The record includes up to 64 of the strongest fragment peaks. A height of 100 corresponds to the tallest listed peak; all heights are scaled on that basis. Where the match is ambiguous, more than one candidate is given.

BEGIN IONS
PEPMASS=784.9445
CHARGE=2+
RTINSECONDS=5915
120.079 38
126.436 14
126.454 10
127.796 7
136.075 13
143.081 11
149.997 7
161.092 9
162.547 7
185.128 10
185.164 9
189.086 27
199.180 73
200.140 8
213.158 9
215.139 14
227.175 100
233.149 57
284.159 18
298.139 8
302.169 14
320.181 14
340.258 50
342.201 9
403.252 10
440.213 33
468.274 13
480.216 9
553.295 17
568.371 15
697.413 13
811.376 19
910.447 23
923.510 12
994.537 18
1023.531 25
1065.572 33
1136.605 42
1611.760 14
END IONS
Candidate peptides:
  LILVEEPEAAALSTL 0.99
Mods: none
Calculated monoisotopic mass: 1567.8709 Da
Precursor mass error: +2.3 ppm
Intensity explained: 72%
Backbone bonds with an ion: 10 of 14
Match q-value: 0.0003
Observed mass: 1567.874 Da
Termini: one end was not made by the enzyme
Marked peaks:
233.15 → y2
320.18 → y3
227.18 → b2
340.26 → b3
568.37 → b5
697.41 → b6
923.51 → b8
994.54 → b9
1065.57 → b10
1136.61 → b11
215.14 → y2-H2O
302.17 → y3-H2O
199.18 → a2
143.08 → AA internal
161.09 → ST-CO internal
185.13 → AL internal
185.16 → LV-CO internal
189.09 → ST internal
213.16 → LV internal
298.14 → PEA internal
342.20 → LVE internal
440.21 → PEAAA internal
553.30 → PEAAAL internal

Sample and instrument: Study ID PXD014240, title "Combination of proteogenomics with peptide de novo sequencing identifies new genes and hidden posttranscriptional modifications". Species sampled: Sordaria macrospora. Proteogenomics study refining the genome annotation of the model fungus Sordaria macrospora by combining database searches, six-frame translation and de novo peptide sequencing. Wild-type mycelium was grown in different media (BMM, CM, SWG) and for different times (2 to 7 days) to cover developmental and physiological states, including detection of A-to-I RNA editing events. The sample: strain: R19027 (wild type); genotype: wild type; genome: PRJNA391581; material: mycelium; time: 7 days; medium: BMM liquid medium; method: trypsin digestion, pH 8. Enzyme: trypsin.